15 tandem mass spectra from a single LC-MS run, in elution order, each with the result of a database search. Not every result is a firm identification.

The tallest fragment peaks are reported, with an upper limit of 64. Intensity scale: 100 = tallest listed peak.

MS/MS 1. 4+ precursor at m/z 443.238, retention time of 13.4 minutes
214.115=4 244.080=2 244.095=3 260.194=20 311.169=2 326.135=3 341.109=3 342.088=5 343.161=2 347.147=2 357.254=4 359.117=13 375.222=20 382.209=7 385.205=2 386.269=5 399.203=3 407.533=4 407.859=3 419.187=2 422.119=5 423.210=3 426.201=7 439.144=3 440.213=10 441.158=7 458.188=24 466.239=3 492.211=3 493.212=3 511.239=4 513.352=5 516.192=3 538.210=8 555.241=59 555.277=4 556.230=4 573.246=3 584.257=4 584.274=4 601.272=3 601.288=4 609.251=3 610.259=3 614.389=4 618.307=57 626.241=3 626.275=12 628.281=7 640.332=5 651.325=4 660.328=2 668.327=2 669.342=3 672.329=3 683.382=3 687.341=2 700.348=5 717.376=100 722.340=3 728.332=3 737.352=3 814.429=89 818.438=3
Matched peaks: no assignments
Top hit: no peptide assigned

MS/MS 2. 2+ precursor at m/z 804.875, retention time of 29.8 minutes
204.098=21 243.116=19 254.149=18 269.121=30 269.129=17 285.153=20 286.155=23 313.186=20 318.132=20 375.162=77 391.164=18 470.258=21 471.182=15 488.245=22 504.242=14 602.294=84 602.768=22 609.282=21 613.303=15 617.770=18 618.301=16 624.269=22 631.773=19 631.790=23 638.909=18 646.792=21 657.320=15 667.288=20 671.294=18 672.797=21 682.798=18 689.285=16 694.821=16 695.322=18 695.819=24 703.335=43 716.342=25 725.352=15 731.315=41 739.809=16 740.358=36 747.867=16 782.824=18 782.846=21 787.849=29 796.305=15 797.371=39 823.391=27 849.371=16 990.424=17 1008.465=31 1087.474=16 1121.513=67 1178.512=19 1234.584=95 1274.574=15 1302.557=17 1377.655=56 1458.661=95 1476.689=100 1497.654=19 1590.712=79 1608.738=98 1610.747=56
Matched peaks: 204.10 y2 +AN; 375.16 y4 +GN; 488.25 y5 +L; 602.29 y6 +N; 1087.47 y10; 504.24 b9^2; 1121.51 b10 +N; 1234.58 b11 +L; 703.34 b13^2 +GN; 1476.69 b14 +A; 689.29 y13-NH3^2; 739.81 y14-NH3^2; 254.15 b3-H2O; 990.42 b9-NH3; 609.28 b11-NH3^2; 1274.57 b12-NH3; 694.82 b13-NH3^2; 1458.66 b14-H2O; 1608.74 p; 695.32 b13-NH3^2 iso1; 695.82 b13-NH3^2 iso2
Top hit: LTGSYYHNANLGNAN [leaning]

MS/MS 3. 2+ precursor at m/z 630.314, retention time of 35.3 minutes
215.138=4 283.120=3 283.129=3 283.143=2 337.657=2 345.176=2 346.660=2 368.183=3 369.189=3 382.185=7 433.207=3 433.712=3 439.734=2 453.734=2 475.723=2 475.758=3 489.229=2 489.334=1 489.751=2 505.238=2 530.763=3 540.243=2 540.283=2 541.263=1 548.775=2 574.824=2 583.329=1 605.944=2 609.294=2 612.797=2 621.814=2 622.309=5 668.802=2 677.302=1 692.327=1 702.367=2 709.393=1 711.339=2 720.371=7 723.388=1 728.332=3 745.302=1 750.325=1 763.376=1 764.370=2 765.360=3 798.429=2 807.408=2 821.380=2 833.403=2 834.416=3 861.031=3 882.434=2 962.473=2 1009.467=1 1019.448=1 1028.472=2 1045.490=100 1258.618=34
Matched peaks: 283.13 y2 +TY; 540.24 y4 +WA; 677.30 y5 +H; 833.40 y6 +R; 1045.49 y8 +PD; 215.14 b2 +TI; 720.37 b6; 453.73 b7^2 +W; 1028.47 y8-NH3; 702.37 b6-H2O; 530.76 b9-H2O^2; 369.19 internal PDR; 692.33 internal PDRHW
Top hit: TIPDRHWATY [confident]
Share of listed intensity explained: 50%
Cleavages seen: 6 of 9
Taxon: Flavobacterium johnsoniae
Order not fixed by the main ion series: T1-I2, P3-D4, T9-Y10

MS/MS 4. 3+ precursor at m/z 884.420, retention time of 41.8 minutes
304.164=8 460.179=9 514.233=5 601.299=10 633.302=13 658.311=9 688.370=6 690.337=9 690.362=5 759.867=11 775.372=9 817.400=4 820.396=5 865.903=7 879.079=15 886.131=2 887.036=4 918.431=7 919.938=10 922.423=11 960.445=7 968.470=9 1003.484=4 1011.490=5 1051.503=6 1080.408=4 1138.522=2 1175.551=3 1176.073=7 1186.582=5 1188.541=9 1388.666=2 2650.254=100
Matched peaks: 304.16 y2 +Q(deam)R; 817.40 y6; 658.31 y11^2; 1188.54 y21^2; 775.37 b7; 633.30 b11^2; 759.87 b14-NH3^2
Top hit: FKQDAANFQSQAQANGQQWAQQ(deam)R [doubtful]; or FKQDAANFQ(deam)SQAQANGQQWAQQR [doubtful]; or FKQDAANFQSQAQANGQQWAQQR at M+1 [doubtful]; or FKQDAANFQSQAQ(deam)ANGQQWAQQR [doubtful]

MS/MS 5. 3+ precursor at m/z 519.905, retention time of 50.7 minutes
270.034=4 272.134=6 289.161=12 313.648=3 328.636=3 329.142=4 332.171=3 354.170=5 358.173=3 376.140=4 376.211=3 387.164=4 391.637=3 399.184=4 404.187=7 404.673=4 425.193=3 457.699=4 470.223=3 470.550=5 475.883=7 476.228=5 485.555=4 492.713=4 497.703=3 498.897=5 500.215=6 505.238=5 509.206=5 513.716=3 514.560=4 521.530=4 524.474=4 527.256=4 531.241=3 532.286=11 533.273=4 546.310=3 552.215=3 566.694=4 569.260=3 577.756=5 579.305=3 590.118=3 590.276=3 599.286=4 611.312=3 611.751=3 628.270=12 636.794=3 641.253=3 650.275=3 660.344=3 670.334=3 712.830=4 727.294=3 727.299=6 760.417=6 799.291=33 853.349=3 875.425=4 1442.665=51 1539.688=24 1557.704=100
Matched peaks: 289.16 y2 +NR; 404.19 y3 +D; 532.29 y4 +K; 660.34 y5 +Q; 636.79 y10^2; 1442.67 y12 +GI; 799.29 b7; 577.76 b10^2 +VQK; 272.13 y2-NH3; 387.16 y3-NH3; 628.27 y10-NH3^2; 712.83 y12-H2O^2; 358.17 internal KDN
Top hit: DGINVFDVQKDNR plus a calcium ion in place of two protons (+37.947 Da), site not determined [fairly confident]
Taxon: Flavobacterium johnsoniae

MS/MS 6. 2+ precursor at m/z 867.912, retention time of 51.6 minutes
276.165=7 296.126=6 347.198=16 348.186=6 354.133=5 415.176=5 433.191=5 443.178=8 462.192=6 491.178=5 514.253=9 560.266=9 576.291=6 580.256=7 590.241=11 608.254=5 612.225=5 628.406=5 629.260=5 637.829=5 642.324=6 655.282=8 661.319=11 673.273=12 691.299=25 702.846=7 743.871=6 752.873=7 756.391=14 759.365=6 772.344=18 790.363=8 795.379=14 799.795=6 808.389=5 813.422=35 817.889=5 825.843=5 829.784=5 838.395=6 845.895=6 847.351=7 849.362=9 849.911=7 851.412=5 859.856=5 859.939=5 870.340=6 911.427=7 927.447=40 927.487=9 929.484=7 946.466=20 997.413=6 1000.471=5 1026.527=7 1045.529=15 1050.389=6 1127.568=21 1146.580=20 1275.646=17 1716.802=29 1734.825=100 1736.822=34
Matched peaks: 276.17 y2 +TR; 347.20 y3 +A; 756.39 y7; 813.42 y8 +G; 927.45 y9 +N; 1026.53 y10 +V; 1127.57 y11 +T; 637.83 y12^2 +F; 752.87 y14^2 +TE; 608.25 b5; 743.87 y14-H2O^2; 443.18 b4-H2O; 590.24 b5-H2O; 691.30 b6-H2O; 790.36 b7-H2O; 580.26 a5; 1734.83 p
Top hit: ETTEFTVNGQD(-h2o)ALATR [leaning]

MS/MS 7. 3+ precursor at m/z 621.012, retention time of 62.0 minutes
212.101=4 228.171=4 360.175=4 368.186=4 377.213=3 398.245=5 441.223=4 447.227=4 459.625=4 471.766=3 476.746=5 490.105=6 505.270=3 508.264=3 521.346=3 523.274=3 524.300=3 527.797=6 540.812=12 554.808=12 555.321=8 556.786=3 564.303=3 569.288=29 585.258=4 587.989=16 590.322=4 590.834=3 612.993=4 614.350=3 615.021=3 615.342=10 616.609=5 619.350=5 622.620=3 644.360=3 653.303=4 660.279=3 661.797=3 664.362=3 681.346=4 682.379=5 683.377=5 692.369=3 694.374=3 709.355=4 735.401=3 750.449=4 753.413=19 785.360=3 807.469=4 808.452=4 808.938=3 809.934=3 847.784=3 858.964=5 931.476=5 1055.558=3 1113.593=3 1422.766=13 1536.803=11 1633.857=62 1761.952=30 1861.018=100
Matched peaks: 569.29 y5; 682.38 y6 +L; 753.41 y7 +A; 377.21 y7^2; 1422.77 y14; 1536.80 y15 +N; 1633.86 y16 +P; 1761.95 y17 +K; 587.99 y17^3; 228.17 b2 +VK; 750.45 b7; 807.47 b8 +G; 554.81 b11^2 +FT(-h2o)A; 590.32 b12^2 +A; 664.36 y6-H2O; 735.40 y7-H2O; 619.35 b6-H2O; 615.34 p-NH3^3; 1861.02 p; 212.10 internal PN
Top hit: VKPNPTIGFT(-h2o)AALGTTYK [fairly confident]
Share of listed intensity explained: 66%
Cleavages seen: 9 of 17
Taxon: Flavobacterium johnsoniae
Order not fixed by the main ion series: P5-I7, F9-A11, G14-K18

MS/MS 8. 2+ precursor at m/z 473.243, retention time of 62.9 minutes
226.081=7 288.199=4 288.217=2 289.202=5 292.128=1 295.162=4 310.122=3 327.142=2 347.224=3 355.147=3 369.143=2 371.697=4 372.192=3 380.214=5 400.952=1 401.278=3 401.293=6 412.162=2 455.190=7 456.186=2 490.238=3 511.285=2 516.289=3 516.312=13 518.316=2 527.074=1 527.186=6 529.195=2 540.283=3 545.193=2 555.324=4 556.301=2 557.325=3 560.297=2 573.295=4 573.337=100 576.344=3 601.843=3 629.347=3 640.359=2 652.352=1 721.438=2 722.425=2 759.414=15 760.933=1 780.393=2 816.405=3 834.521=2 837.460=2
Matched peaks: 288.20 y2 +LR; 401.29 y3 +I; 516.31 y4 +D; 573.34 y5 +G; 759.41 y6 +W; 380.21 y6^2; 545.19 b5; 555.32 y5-H2O; 556.30 y5-NH3; 371.70 y6-NH3^2; 355.15 b3-H2O; 412.16 b4-H2O; 527.19 b5-H2O
Top hit: EGWGDILR [confident]
Share of listed intensity explained: 63%
Cleavages seen: 5 of 7
Taxon: Flavobacterium johnsoniae
Order not fixed by the main ion series: E1-G2, L7-R8

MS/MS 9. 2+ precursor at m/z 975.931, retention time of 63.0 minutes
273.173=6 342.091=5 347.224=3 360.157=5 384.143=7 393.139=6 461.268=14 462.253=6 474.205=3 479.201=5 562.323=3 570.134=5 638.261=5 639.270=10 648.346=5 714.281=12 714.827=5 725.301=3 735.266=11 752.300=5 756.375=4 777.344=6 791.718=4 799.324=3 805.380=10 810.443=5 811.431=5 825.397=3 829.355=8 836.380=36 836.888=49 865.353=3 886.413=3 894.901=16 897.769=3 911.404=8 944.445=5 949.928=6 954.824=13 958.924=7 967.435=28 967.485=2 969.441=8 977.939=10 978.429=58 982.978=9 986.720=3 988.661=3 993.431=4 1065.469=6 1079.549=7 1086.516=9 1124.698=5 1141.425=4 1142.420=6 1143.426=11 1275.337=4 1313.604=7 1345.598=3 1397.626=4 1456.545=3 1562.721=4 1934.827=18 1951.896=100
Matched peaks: 347.22 y3 +SIK; 461.27 y4 +N; 810.44 y7 +YSV; 1313.60 y11; 714.83 y12^2 +N(deam); 836.89 y14^2 +PF; 752.30 b6; 1141.43 b9 +NQM(ox); 735.27 b6-NH3; 967.44 p-NH3^2; 360.16 internal DPF
Top hit: YDPFN(deam)NNQM(ox)YSVNSIK [doubtful]; or YDPFNNNQ(deam)M(ox)YSVNSIK [doubtful]; or YDPFNN(deam)NQM(ox)YSVNSIK [doubtful]; or YDPFNNNQM(ox)YSVN(deam)SIK [doubtful]
Too few site-determining ions to place the modification firmly.

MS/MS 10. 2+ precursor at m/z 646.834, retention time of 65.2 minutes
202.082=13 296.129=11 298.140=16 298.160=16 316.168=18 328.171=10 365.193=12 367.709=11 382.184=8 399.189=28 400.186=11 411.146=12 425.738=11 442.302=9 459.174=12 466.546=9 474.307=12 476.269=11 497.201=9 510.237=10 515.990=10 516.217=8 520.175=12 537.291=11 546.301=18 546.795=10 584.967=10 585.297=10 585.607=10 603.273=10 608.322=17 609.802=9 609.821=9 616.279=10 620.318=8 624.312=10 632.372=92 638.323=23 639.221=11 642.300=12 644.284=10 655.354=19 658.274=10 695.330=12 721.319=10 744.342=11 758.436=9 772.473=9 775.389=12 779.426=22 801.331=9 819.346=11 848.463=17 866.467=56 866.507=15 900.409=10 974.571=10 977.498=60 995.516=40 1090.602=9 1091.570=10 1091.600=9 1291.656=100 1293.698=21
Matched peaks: no assignments
Top hit: no reliable match

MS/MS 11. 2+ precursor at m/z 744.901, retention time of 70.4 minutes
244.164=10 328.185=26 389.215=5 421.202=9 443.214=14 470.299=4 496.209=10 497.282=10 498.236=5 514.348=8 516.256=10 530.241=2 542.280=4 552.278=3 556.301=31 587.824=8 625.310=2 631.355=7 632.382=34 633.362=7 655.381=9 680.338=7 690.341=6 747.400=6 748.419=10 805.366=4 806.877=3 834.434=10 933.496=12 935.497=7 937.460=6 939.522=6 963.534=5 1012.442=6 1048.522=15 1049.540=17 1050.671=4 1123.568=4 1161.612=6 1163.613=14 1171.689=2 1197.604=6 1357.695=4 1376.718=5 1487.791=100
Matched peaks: 244.16 y2 +PK; 632.38 y5 +PYK; 747.40 y6 +D; 834.43 y7 +S; 933.50 y8 +V; 1048.52 y9 +D; 1161.61 y10 +I; 328.19 b3 +IDV; 556.30 b5 +ID; 516.26 y9-NH3^2; 1357.70 y12-H2O; 389.22 internal PYK; 443.21 internal DVID
Top hit: IDVIDVSDPYKPK [confident]
Share of listed intensity explained: 38%
Cleavages seen: 7 of 12
Taxon: Flavobacterium johnsoniae
Order not fixed by the main ion series: I1-V3, P9-K11, P12-K13

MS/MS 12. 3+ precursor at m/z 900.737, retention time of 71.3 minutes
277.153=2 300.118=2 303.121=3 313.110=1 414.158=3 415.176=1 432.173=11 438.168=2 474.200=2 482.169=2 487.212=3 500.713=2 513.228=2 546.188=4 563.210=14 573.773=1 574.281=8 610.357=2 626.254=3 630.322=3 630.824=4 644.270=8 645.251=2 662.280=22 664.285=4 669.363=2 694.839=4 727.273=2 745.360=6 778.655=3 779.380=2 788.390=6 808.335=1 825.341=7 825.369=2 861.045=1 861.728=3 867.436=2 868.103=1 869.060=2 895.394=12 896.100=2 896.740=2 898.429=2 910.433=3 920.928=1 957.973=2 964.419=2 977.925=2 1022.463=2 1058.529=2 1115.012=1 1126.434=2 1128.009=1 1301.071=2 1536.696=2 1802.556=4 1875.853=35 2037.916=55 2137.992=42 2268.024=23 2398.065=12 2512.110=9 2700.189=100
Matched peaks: 745.36 y5; 573.77 y9^2; 630.32 y10^2 +I; 694.84 y11^2 +E; 1875.85 y15; 2137.99 y17 +VY; 2398.07 y19 +EM; 2512.11 y20 +N; 432.17 b4; 563.21 b5 +M; 662.28 b6 +V; 825.34 b7 +Y; 1126.43 b10 +GED; 779.38 y12-NH3^2; 414.16 b4-H2O; 546.19 b5-NH3; 644.27 b6-H2O; 645.25 b6-NH3; 2700.19 p; 474.20 internal YFY; 630.82 y10^2 iso1
Top hit: TSNEMVYGEDWEIKN(deam)GTPYFYR [fairly confident]
Share of listed intensity explained: 62%
Cleavages seen: 11 of 21
Taxon: Flavobacterium johnsoniae
Order not fixed by the main ion series: T1-S2, G8-D10, K14-T17, P18-R22

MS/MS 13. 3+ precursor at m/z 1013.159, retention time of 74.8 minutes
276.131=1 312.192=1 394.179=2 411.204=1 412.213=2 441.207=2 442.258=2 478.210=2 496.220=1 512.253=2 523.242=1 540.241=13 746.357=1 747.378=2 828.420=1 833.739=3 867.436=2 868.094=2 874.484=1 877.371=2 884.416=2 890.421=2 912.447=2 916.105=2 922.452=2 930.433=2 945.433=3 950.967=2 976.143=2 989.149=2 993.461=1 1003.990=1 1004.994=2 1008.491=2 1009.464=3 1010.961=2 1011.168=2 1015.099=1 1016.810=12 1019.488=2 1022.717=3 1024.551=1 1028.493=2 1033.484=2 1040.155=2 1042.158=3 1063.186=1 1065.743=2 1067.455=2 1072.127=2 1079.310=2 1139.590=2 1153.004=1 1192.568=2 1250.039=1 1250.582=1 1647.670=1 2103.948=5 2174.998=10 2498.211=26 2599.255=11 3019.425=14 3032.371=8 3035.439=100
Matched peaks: 1033.48 y8; 2103.95 y18; 2175.00 y19 +A; 2498.21 y22 +PII; 2599.26 y23 +T; 276.13 b3 +GFA; 540.24 b5 +YT; 1192.57 y21-NH3^2; 912.45 b18-H2O^2; 512.25 a5; 312.19 internal TPI
Top hit: GFAYTPIIASGNN(deam)ANVLHYIENNQQC(cam)K [doubtful]; or GFAYTPIIASGNNAN(deam)VLHYIENNQQC(cam)K [doubtful]; or GFAYTPIIASGN(deam)NANVLHYIENNQQC(cam)K [doubtful]
Too few site-determining ions to place the modification firmly.

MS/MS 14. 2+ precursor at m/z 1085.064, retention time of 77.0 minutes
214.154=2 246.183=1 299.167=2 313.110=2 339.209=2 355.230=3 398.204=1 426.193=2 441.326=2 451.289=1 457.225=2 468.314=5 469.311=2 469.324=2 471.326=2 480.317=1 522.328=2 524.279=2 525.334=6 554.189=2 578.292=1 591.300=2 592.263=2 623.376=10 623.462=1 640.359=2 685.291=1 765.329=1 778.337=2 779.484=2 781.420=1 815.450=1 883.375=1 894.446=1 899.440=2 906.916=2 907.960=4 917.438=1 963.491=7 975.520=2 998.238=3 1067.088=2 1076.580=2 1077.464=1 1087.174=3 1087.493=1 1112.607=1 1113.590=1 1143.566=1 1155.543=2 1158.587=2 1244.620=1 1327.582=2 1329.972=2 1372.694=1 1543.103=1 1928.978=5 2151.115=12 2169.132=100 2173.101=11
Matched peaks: 246.18 y2 +VK; 522.33 y4 +YL; 623.38 y5 +T; 1112.61 y10; 907.96 y17^2; 355.23 b3 +QLI; 468.31 b4 +L; 525.33 b5 +G; 640.36 b6 +N(deam); 1158.59 b11; 899.44 y17-NH3^2; 451.29 b4-NH3; 781.42 b8-NH3; 214.15 a2; 2169.13 p
Top hit: QLILGN(deam)GTMQTTMGVTYLVK [leaning]; or QLILGNGTMQ(deam)TTMGVTYLVK [doubtful]
Too few site-determining ions to place the modification firmly.

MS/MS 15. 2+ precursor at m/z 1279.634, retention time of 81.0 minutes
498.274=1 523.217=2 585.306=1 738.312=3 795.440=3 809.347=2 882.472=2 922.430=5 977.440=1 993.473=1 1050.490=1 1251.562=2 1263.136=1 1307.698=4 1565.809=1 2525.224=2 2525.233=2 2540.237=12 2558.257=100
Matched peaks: 498.27 y4; 585.31 y5 +S; 795.44 y7 +PL; 882.47 y8 +S; 1307.70 y12; 1565.81 y15 +GSN; 523.22 b4; 738.31 b6 +NT; 809.35 b7 +A; 922.43 b8 +L; 993.47 b9 +A; 1050.49 b10 +G; 1251.56 b12 +SN; 2558.26 p
Top hit: DPFYNTALAGSNPNLTSPLSFGFK [fairly confident]
Share of listed intensity explained: 87%
Cleavages seen: 11 of 23
Order not fixed by the main ion series: D1-Y4, N5-T6, S11-N12, P13-T16, P18-L19, F21-K24

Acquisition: This one is from Flavobacterium johnsoniae. Experimental condition: medium: CYE medium. Cleaved with trypsin. Note that the instrument was timsTOF Pro.